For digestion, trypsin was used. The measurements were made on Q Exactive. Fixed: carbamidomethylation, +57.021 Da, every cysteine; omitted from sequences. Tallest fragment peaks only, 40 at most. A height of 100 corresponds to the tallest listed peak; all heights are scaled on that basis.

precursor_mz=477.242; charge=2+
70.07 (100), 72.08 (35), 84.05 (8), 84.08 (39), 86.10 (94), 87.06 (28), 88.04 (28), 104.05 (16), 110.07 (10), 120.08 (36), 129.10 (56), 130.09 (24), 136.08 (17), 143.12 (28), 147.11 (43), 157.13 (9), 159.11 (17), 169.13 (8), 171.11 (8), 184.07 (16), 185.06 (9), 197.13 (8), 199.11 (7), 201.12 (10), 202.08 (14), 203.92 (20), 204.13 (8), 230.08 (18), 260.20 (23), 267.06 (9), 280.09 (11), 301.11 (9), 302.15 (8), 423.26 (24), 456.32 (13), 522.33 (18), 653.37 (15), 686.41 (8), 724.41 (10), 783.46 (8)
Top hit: NDAMVYLK (0.99)
PTMs: none | Explained intensity: 60% | Bond coverage: 6 of 7
Identified fragments:
| m/z | ion |
|---|---|
| 86.10 | imm L/I |
| 129.10 | y1-H2O |
| 147.11 | y1 |
| 84.08 | imm K-NH3 |
| 72.08 | imm V |
| 88.04 | imm D |
| 87.06 | a1 |
| 130.09 | y1-NH3 |
| 423.26 | y3 |
| 260.20 | y2 |
| 522.33 | y4 |
| 230.08 | b2 |
| 136.08 | imm Y |
| 104.05 | imm M |
| 653.37 | y5 |
| 202.08 | a2 |
| 724.41 | y6 |
| 301.11 | b3 |
| 302.15 | internal AMV |